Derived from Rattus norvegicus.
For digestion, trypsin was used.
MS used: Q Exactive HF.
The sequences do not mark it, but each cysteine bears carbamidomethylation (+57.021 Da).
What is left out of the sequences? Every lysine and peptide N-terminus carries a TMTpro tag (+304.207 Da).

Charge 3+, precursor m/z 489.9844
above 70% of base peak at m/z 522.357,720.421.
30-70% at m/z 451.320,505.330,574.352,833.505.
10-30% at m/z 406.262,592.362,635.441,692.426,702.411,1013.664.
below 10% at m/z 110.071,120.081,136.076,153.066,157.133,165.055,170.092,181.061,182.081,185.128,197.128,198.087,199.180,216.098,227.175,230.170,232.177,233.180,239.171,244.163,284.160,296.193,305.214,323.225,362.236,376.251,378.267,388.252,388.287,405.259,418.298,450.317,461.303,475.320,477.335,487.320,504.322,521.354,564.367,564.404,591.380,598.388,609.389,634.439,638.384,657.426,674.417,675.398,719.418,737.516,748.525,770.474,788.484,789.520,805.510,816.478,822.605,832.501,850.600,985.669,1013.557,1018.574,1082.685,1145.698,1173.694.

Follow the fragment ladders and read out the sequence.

Precursor m/z = 489.9844, charge = 3+, neutral mass = 1466.931 Da.

The y-ion series, read from the C-terminus, with a start of 19.018 (water plus a proton):
y1 451.320: +432.302 = K(+304.21)
y2 522.357: +71.037 = A
y3 635.441: +113.084 = L/I
y4 748.525: +113.084 = L/I
Step from the final y ion to the whole peptide (MH+): 719.41 = a gap of unknown composition

From the N-terminus, the b series, with one proton (1.007) as its origin:
b1 406.262: +405.255 = T with the terminal +304.21
b2 505.330: +99.068 = V
b3 592.362: +87.032 = S
b4 720.421: +128.059 = Q
b5 833.505: +113.084 = L/I
Subtracting water and the last b ion from MH+: 616.42 = a gap of unknown composition

The matched peptide reads TVSQLLAK and has a calculated mass of 1466.932 Da. The steps do not tell L from I, so the letters chosen there are not shown by the ladders.

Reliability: secure, 99%
Ions assigned:
b4+ 720.421
y2+ 522.357
y1+ 451.320
b3-H2O+ 574.352
b2+ 505.330
b5+ 833.505
y3+ 635.441
b1+ 406.262
b3+ 592.362
b4-H2O+ 702.411
a4+ 692.426
tag ion 305.214
y4+ 748.525
a5+ 805.510
internal-SQ 216.098
internal-SQ-H2O 198.087
internal-LL-CO 199.180
internal-LA-CO 157.133
b5-NH3+ 816.478
b2-H2O+ 487.320
a2+ 477.335
internal-LA 185.128
internal-LL 227.175
a3+ 564.367
a1+ 378.267